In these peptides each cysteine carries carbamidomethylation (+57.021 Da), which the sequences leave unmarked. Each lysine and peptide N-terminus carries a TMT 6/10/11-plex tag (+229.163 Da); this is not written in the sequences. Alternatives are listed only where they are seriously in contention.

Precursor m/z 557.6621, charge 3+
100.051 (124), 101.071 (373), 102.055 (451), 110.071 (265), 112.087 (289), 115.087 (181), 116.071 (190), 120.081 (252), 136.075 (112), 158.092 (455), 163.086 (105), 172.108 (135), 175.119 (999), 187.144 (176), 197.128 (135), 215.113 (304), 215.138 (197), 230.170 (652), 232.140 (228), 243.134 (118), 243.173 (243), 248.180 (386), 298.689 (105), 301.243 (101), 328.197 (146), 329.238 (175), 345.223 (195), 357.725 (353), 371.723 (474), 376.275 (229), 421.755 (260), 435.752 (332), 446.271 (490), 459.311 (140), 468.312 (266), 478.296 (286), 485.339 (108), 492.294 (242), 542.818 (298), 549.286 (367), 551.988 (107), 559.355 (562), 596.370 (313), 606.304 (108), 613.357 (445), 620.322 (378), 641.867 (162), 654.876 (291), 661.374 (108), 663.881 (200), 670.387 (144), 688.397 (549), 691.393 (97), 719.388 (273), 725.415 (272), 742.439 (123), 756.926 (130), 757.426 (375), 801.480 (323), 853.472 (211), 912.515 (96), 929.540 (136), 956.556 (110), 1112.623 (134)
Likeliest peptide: VRQEQLELTLGR, firm
Modifications: only the fixed ones
Formula: C69[13C]4H128N21[15N]O22
Error: -2.0 ppm
Share of listed intensity explained: 67%
Bond coverage: 10 of 11
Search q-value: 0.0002
Protein match: Microtubule-actin cross-linking factor 1, isoforms 1/2/3/4 (Macf1, Q9QXZ0)
Position in protein: 5182-5193
Protein's organism: Mus musculus
Order taken from the database: Q3-E4
Fragment ions:
100.051 124 ?
101.071 373 imm Q
102.055 451 imm E
110.071 265 ?
112.087 289 imm R-NH3
115.087 181 ?
116.071 190 ?
120.081 252 ?
136.075 112 ?
158.092 455 y1-NH3
163.086 105 ?
172.108 135 ?
175.119 999 y1
187.144 176 int LT-CO
197.128 135 int LT-H2O
215.113 304 y2-NH3
215.138 197 int LT
230.170 652 intact tag
232.140 228 y2
243.134 118 int LE
243.173 243 b2(2+)
248.180 386 ?
298.689 105 b3-NH3(2+)
301.243 101 a1
328.197 146 y3-NH3
329.238 175 b1
345.223 195 y3
357.725 353 ?
371.723 474 b4(2+)
376.275 229 ?
421.755 260 ?
435.752 332 b5(2+)
446.271 490 y4
459.311 140 ?
468.312 266 b2-NH3
478.296 286 ?
485.339 108 b2
492.294 242 b6(2+)
542.818 298 ?
549.286 367 ?
551.988 107 p-NH3(3+)
559.355 562 y5
596.370 313 b3-NH3
606.304 108 ?
613.357 445 b8(2+)
620.322 378 ?
641.867 162 ?
654.876 291 b9-H2O(2+)
661.374 108 ?
663.881 200 b9(2+)
670.387 144 y6-H2O
688.397 549 y6
691.393 97 ?
719.388 273 ?
725.415 272 b4-NH3
742.439 123 b4
756.926 130 ?
757.426 375 ?
801.480 323 y7
853.472 211 b5-NH3
912.515 96 y8-NH3
929.540 136 y8
956.556 110 ?
1112.623 134 b7

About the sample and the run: The sample comes from Mus musculus. Recorded for this sample: material: primary lung fibroblasts; tmt channels: control, hypoosmotic, hyperosmotic, low temperature, high temperature (duplicates) mixed in one run. Enzymatic digestion was performed using trypsin. Instrument used: Q Exactive. Fragmentation used: HCD.